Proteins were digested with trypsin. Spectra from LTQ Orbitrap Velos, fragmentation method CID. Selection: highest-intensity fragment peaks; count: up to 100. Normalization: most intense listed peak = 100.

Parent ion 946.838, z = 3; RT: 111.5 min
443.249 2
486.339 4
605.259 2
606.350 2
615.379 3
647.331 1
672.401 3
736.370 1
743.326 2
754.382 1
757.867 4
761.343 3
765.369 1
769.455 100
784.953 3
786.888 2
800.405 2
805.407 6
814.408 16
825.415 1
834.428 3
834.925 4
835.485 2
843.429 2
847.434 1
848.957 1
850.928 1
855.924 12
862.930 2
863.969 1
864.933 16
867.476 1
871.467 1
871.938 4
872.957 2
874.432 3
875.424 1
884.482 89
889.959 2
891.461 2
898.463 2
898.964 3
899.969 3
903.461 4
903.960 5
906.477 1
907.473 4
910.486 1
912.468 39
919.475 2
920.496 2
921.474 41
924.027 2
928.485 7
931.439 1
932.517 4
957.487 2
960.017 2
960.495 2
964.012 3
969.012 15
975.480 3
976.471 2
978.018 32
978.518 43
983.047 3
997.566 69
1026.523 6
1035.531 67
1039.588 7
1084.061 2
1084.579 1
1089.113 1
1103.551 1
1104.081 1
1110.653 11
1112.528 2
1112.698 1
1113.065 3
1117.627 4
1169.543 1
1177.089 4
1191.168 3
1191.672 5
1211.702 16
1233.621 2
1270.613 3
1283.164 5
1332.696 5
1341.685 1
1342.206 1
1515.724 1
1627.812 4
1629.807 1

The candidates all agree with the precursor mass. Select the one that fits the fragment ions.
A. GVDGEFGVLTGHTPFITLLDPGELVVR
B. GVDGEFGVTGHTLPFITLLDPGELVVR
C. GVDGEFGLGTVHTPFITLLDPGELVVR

A fits best. Matched fragment ions of the b and y series: 35 for A, 30 for B and 30 for C.

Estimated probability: 99%
Fragment assignments:
- 486.339: y(4)
- 615.379: y(5)
- 672.401: y(6)
- 769.455: y(7)
- 884.482: y(8)
- 997.566: y(9)
- 1110.653: y(10)
- 1211.702: y(11)
- 606.350: y(11)^2+
- 784.953: y(14)^2+
- 835.485: y(15)^2+
- 932.517: y(17)^2+
- 983.047: y(18)^2+
- 1039.588: y(19)^2+
- 1089.113: y(20)^2+
- 1117.627: y(21)^2+
- 1191.168: y(22)^2+
- 605.259: b(6)
- 761.343: b(8)
- 874.432: b(9)
- 975.480: b(10)
- 1169.543: b(12)
- 1270.613: b(13)
- 757.867: b(15)^2+
- 1627.812: b(16)
- 814.408: b(16)^2+
- 864.933: b(17)^2+
- 921.474: b(18)^2+
- 978.018: b(19)^2+
- 1035.531: b(20)^2+
- 1084.061: b(21)^2+
- 1177.089: b(23)^2+
- 1233.621: b(24)^2+
- 1283.164: b(25)^2+
- 1332.696: b(26)^2+
- 743.326: b(8)-H2O
- 805.407: b(16)-H2O^2+
- 855.924: b(17)-H2O^2+
- 912.468: b(18)-H2O^2+
- 969.012: b(19)-H2O^2+
- 1026.523: b(20)-H2O^2+
- 1103.551: b(22)-H2O^2+
- 443.249: TLLD internal
- 978.518: b(19)^2+ M+1
- 1191.672: y(22)^2+ M+1